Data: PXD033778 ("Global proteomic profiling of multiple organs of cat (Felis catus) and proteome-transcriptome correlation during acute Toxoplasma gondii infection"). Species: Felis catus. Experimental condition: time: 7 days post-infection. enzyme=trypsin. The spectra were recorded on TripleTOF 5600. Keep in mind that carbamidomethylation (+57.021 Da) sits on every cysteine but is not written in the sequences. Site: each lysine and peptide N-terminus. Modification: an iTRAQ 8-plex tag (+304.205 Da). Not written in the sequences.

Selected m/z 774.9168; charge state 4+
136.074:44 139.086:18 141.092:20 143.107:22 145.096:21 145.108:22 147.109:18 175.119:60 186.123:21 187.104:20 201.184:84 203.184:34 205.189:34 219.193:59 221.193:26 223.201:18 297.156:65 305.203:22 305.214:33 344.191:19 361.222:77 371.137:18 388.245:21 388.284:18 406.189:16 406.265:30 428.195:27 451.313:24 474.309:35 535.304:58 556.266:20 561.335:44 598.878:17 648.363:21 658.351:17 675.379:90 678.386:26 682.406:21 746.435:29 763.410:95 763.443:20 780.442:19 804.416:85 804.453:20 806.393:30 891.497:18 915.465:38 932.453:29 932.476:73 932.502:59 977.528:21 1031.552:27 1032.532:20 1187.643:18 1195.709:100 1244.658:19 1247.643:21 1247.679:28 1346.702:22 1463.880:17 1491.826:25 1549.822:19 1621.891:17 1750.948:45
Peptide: TEIDKPAQMQVTDVQENSISVR
Confidence: 0.99
Modifications: only the fixed ones
Chemical formula: C117[13C]14H222N36[15N]2O45S
Theoretical neutral mass: 3095.6382 Da
Error: -0.0 ppm
Cleavages seen: 16 of 21
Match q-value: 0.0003
Source protein: Fibronectin (FN1, A0ABI7ZUC0)
Species: Felis catus
Explained peaks: y_1 (175.12) | y_3 (361.22) | y_4 (474.31) | y_5 (561.34) | y_6 (675.38) | y_7 (804.42) | y_8 (932.48) | y_9 (1031.55) | y_11 (1247.64) | y_12 (1346.70) | b_1 (406.27) | b_2 (535.30) | b_4 (763.41) | b_5 (1195.71) | b_7++ (682.41) | b_8++ (746.44) | b_10 (1750.95) | y_3-NH3 (344.19) | y_6-NH3 (658.35) | y_8-NH3 (915.47) | int. PAQ (297.16) | int. PAQM (428.20) | cleaved tag (305.21)